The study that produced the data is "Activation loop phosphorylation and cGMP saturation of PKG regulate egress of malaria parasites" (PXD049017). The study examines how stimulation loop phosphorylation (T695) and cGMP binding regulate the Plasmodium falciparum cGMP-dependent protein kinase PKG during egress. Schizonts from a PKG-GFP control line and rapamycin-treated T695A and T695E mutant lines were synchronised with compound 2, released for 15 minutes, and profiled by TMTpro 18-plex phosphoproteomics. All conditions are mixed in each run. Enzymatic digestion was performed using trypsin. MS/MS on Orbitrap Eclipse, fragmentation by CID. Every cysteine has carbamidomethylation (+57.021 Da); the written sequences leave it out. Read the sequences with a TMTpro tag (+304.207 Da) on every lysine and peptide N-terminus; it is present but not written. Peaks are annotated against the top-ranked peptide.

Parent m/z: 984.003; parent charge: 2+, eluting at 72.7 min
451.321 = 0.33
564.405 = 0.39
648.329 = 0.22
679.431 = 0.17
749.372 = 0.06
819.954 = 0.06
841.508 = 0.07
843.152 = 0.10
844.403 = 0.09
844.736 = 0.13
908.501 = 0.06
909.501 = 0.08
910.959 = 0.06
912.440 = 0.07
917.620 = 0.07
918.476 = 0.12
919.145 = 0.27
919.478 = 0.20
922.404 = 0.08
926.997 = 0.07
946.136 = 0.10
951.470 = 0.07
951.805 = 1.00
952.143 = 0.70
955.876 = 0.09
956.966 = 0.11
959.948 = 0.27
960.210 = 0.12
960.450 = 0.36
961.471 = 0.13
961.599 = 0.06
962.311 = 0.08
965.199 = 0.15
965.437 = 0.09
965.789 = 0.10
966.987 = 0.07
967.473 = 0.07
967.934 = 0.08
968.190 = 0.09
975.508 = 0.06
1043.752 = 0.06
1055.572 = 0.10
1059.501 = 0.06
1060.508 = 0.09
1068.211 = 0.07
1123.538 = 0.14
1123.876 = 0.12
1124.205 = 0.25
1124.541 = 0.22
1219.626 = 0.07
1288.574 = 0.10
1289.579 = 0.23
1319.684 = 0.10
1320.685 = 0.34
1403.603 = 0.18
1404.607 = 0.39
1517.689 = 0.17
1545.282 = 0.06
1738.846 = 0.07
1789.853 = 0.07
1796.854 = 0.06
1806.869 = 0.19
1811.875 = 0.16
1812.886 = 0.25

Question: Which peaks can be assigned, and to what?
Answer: 451.321 -> y1 | 564.405 -> y2 | 679.431 -> y3 | 908.501 -> y5 | 1055.572 -> y6 | 1319.684 -> y8 | 648.329 -> b3 | 749.372 -> b4 | 912.440 -> b5 | 1059.501 -> b6 | 1288.574 -> b8 | 1403.603 -> b9

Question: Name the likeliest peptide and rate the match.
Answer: NNDTYFNDDIK, probability 99%

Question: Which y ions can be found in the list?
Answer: y1, y2, y3, y5, y6 and y8.